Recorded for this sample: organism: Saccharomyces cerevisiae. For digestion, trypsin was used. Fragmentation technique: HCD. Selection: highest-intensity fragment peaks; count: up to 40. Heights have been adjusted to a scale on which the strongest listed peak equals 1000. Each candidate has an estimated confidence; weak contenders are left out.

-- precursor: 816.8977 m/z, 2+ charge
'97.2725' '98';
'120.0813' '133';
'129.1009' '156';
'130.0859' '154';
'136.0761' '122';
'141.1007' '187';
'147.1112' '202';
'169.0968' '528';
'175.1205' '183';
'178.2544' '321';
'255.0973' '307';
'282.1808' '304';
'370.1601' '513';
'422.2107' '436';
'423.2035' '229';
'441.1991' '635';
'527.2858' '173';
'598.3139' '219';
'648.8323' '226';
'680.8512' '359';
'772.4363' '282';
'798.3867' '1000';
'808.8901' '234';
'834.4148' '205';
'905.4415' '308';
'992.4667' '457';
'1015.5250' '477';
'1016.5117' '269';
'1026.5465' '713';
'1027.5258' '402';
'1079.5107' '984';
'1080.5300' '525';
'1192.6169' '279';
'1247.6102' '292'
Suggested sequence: (ac)-TEPALSSANNALM(ox)QK (confidence 0.99)
PTMs: acetylation on the N-terminus and oxidation on M13 | Molecular formula: C67H113N19O26S | Precursor error: -1.0 ppm | Matched intensity: 52% | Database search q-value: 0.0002 | Precursor neutral mass: 1631.781 Da | Stretches of unproven order: T1-E2, N9-L12, M13-Q14
What each peak is: y1-H2O at 129.1009 | y1-NH3 at 130.0859 | internal PA-CO at 141.1007 | y1 at 147.1112 | internal PA at 169.0968 | b2-H2O at 255.0973 | internal PAL at 282.1808 | b3 at 370.1601 | y3 at 422.2107 | b4 at 441.1991 | internal PALSSA at 527.2858 | y13(2+) at 680.8512 | y7 at 834.4148 | y8 at 905.4415 | y9 at 992.4667 | y10 at 1079.5107 | y11 at 1192.6169